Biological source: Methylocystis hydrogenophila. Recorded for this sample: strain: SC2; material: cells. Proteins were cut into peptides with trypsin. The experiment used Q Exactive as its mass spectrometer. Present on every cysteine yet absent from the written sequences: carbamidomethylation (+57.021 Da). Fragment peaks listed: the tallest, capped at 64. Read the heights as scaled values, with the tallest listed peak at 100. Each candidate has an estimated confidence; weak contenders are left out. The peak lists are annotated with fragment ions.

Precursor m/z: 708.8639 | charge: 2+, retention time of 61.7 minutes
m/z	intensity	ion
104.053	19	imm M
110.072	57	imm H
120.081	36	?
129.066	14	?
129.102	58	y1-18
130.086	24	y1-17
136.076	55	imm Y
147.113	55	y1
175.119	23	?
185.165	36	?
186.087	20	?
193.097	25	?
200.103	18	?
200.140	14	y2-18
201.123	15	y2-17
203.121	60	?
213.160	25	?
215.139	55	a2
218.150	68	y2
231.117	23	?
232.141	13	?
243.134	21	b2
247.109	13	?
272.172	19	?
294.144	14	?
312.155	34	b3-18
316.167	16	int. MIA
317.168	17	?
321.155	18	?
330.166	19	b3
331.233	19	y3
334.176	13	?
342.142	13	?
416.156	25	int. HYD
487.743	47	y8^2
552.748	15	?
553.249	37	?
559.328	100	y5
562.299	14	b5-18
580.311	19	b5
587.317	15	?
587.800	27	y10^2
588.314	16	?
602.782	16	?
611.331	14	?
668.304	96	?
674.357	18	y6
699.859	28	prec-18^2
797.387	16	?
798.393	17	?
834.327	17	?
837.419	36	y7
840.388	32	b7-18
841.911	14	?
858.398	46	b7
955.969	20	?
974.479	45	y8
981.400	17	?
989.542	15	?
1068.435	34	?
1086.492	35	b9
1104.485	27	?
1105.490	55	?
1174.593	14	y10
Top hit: EISIHYDPMIAK (99%)
Modifications: none; Chemical formula: C64H101N15O19S; Monoisotopic mass: 1415.7119 Da; Precursor error: +1.0 ppm; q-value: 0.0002; Measured neutral mass: 1415.713 Da; Residues whose order the peaks leave open: E1-I2, P8-M9